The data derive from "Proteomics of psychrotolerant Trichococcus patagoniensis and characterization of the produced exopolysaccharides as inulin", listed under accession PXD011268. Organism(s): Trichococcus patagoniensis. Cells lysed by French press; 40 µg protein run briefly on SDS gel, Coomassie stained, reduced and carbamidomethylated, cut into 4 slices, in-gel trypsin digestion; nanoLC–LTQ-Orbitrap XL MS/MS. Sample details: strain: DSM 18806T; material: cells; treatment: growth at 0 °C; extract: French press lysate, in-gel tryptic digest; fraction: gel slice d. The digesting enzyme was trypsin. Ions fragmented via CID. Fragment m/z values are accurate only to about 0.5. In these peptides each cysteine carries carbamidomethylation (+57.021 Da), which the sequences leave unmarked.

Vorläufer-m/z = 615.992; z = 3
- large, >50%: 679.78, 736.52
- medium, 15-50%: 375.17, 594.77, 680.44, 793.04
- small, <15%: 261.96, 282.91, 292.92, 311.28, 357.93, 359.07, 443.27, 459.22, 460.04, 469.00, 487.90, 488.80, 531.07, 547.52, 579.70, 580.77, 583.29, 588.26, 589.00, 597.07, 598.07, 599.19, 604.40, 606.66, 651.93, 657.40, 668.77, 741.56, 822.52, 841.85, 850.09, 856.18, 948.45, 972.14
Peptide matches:
* M[Oxidation]NLIPTVIEQSSRGER, probability 99%
Modified residues: oxidation on M1
Elemental formula: C76H132N24O27S
Monoisotopic mass: 1844.9414 Da
Residues whose order the peaks leave open: P5-T6, V7-I8, E9-S11, S12-R16
Annotation: b2+ = 261.96, b3+ = 375.17, y10++ = 580.77, y5+ = 604.40, y12++ = 679.78, y13++ = 736.52, y14++ = 793.04, y15++ = 850.09, y8+ = 948.45